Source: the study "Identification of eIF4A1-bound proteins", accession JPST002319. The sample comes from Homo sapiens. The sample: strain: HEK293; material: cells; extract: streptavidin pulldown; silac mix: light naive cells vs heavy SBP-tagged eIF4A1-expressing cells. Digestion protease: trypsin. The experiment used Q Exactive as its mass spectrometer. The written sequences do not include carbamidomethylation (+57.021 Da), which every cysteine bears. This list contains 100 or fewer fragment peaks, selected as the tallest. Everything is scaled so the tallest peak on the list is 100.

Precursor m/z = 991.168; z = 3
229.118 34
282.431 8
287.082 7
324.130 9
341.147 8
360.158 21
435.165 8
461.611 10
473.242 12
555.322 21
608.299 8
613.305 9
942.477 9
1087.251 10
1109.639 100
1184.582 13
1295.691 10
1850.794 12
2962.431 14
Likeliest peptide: DLMLMSHLQDNIQHADPPVQILYNR(+10) (fairly high, 90%)
Modified residues: a heavy SILAC label on R25
Elemental formula: C123[13C]6H205N33[15N]4O39S2
Monoisotopic mass: 2970.4720 Da
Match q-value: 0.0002
Measured neutral mass: 2970.482 Da
Residues the ladder does not order: D1-L2, S6-H14, A15-D16, P17-R25
What each peak is:
b2: 229.118
int(HAD): 324.130
b3: 360.158
b4: 473.242
y9 2+: 555.322
y9: 1109.639
y20 2+: 1184.582
y11: 1295.691